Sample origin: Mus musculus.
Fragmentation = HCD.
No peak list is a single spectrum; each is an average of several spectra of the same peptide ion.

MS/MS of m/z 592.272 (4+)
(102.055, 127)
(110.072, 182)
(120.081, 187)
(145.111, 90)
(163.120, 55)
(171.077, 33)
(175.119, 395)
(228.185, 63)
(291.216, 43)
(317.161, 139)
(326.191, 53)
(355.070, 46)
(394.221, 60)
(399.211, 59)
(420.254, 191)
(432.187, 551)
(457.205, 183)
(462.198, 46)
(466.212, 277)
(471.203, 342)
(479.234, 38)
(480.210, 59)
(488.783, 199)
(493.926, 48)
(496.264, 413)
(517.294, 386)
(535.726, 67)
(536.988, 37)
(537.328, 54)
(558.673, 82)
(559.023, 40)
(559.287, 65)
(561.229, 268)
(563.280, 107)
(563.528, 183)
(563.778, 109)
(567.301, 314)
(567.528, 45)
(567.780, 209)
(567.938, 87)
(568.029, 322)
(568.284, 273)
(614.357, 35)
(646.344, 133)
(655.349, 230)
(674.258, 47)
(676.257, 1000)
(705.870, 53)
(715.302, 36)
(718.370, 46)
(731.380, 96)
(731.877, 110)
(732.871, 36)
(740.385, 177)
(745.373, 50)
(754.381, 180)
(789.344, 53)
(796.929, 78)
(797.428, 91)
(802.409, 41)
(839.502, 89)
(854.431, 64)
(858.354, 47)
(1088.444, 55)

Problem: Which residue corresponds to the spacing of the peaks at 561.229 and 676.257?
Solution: Delta = 115.028; match: aspartate (D) (residue mass 115.027).

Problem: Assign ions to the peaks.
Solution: 102.055 = immonium E; 110.072 = immonium H; 120.081 = immonium F; 145.111 = cleaved tag; 175.119 = y1; 317.161 = b2; 326.191 = y7+++; 394.221 = y9+++; 399.211 = y3; 420.254 = y6++; 432.187 = b3; 471.203 = internal EFGH; 479.234 = y4-NH3; 488.783 = y7++; 496.264 = y4; 517.294 = y8++; 561.229 = b4; 567.301 = y5; 567.780 = p-H3PO4++++; 568.029 = p-H3PO4++++ iso1; 568.284 = p-H3PO4++++ iso2; 614.357 = internal FGHK(itraq4); 646.344 = y10-H2O++; 655.349 = y10++; 676.257 = b5; 705.870 = y11++; 715.302 = b12-H3PO4++; 740.385 = y12-H3PO4++; 789.344 = b6; 796.929 = y13-H3PO4++; 797.428 = y13-H3PO4++ iso1; 839.502 = y6; 1088.444 = b9-H3PO4

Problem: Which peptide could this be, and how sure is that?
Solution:
1. (itraq4)-GDDEDIS(ph)TEFGHK(itraq4)APSHR | probable, 85%
2. (itraq4)-GDDEDIST(ph)EFGHK(itraq4)APSHR | unlikely, 10%

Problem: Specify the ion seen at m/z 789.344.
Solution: Ion b6 is the peak at m/z 789.344: the first 6 residues (GDDEDI), charge 1+.

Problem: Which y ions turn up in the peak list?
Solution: y1, y3, y4, y5, y6, y7, y8, y9, y10 and y11.

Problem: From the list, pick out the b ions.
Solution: b2, b3, b4, b5 and b6.